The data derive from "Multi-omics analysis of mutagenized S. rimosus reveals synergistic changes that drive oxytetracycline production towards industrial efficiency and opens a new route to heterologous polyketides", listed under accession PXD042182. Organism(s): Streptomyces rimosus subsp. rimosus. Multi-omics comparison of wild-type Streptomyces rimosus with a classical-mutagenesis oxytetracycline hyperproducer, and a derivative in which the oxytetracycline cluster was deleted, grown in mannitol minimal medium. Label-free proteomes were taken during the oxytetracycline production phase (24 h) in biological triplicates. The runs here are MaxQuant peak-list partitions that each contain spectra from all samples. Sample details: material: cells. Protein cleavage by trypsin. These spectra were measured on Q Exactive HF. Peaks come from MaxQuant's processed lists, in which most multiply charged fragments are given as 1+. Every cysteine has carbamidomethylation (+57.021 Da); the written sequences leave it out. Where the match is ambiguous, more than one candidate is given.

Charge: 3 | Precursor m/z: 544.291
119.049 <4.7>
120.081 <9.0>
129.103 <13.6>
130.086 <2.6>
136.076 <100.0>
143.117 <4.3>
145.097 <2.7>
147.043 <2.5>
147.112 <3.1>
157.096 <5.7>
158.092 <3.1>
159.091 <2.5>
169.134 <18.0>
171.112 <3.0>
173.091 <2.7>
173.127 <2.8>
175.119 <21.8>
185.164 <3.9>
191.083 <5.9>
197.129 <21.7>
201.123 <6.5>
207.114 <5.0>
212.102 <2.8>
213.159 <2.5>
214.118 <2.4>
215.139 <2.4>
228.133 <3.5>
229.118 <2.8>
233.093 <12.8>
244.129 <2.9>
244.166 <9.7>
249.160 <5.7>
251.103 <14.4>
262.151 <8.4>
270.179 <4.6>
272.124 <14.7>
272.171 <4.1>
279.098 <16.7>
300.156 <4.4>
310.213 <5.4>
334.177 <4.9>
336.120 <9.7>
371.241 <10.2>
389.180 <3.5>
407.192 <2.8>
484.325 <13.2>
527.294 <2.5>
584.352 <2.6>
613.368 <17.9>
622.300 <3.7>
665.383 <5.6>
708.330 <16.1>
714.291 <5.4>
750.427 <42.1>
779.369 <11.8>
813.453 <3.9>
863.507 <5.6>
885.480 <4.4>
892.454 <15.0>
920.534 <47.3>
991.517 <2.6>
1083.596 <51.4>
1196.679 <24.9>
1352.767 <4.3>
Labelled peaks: {"175.119": "y1", "371.241": "y3", "484.325": "y4", "613.368": "y5", "750.427": "y6", "863.507": "y7", "920.534": "y8", "1083.596": "y9", "1196.679": "y10", "1352.767": "y12", "279.098": "b2", "336.120": "b3", "158.092": "y1-17", "251.103": "a2", "129.103": "internal GV-28", "143.117": "internal GL-28", "157.096": "internal GV", "169.134": "internal PV-28", "171.112": "internal GL", "185.164": "internal VL-28", "197.129": "internal PV", "213.159": "internal VL", "270.179": "internal GVL", "272.124": "internal DGV", "310.213": "internal LPV", "334.177": "internal LYG", "136.076": "imm. Y"}
Assignment: YDGVLYGLHELPVR [very high, 99%]
Monoisotopic mass: 1629.8515 Da; Explained intensity: 72%; Cleavages seen: 11 of 13; Taxon: Streptomyces rimosus; Measured neutral mass: 1629.851 Da; Order taken from the database: Y1-D2, P12-V13